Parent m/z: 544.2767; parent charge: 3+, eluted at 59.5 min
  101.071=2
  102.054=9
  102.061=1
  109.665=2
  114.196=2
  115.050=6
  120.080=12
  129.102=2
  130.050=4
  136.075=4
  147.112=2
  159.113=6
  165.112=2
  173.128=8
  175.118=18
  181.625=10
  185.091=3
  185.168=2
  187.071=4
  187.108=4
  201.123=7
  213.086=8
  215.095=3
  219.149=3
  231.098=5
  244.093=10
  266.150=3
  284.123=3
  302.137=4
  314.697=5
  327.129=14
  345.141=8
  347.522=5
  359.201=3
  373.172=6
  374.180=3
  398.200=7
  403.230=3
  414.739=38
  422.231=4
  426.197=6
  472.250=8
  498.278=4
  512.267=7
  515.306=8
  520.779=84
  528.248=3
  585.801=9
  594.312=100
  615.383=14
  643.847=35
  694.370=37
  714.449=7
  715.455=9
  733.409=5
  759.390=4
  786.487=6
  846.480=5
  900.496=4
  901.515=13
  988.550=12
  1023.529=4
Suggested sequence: GGETVFPDAEIPSRR (confidence 0.99)
PTMs: none
Monoisotopic mass: 1629.8111 Da
Precursor error: -1.7 ppm
Share of listed intensity explained: 74%
Fragment assignments: y1 = 175.118, y4 = 515.306, y5^2+ = 314.697, y7^2+ = 414.739, y8^2+ = 472.250, y9^2+ = 520.779, y10^2+ = 594.312, y11^2+ = 643.847, y12^2+ = 694.370, b2 = 115.050, b3 = 244.093, b4 = 345.141, y4-NH3 = 498.278, y9-NH3 = 1023.529, y9-NH3^2+ = 512.267, y10-NH3^2+ = 585.801, b4-H2O = 327.129, b5-H2O = 426.197, TV-CO internal = 173.128, PS internal = 185.091, GE internal = 187.071, TV internal = 201.123, PD internal = 213.086, ET internal = 231.098, PDA internal = 284.123, imm. E = 102.054, imm. F = 120.080

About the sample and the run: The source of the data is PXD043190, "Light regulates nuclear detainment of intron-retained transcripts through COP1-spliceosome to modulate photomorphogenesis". The sample was taken from Arabidopsis thaliana. Experimental condition: genotype: DCS2 overexpression (YFP tag); treatment: immunoprecipitation bait DCS2 (YFP tag). The digesting enzyme was trypsin. Instrument used: Orbitrap Fusion. Fragmentation used: HCD.